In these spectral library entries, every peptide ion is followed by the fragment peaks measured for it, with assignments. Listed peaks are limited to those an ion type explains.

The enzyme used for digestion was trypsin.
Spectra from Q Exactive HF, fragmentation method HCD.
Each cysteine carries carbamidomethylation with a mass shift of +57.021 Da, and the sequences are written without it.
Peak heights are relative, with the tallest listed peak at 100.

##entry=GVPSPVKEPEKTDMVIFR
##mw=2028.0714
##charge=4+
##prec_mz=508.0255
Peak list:
102.055 9 immonium E
104.053 7 immonium M
120.081 36 immonium F
129.102 100 a2
157.097 41 b2
175.119 30 y1
322.188 5 y2
435.271 36 y3
454.265 5 int PVKE
534.339 6 y4
563.638 15 y14 3+
637.398 8 a7
665.385 7 b7
746.890 8 y12 2+
844.957 8 y14 2+
881.448 8 y7
1235.624 6 y10
P(correct): 0.99

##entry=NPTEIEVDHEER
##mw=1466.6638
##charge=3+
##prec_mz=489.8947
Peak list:
102.055 78 immonium E
110.071 59 immonium H
175.119 75 y1
195.076 44 b2-NH3
285.635 71 y4 2+
304.161 35 y2
392.682 42 y6 2+
433.205 47 y3
448.199 100 y7-H2O 2+
451.882 57 y11 3+
457.202 97 y7 2+
513.747 90 y8 2+
569.257 56 y9-H2O 2+
570.263 89 y4
628.791 39 y10 2+
685.288 66 y5
784.358 57 y6
913.409 38 y7
P(correct): 0.99

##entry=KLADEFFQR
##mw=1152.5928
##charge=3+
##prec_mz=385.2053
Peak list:
101.071 1 immonium Q
102.055 6 immonium E
120.081 100 immonium F
175.119 15 y1
187.073 2 int AD
225.626 2 y3 2+
286.150 7 y2-NH3
303.178 22 y2
313.224 2 b3
316.115 2 int ADE
428.250 6 b4
433.219 2 y3-NH3
450.245 35 y3
529.297 2 a5
539.282 2 b5-H2O
557.293 6 b5
597.315 6 y4
P(correct): 0.99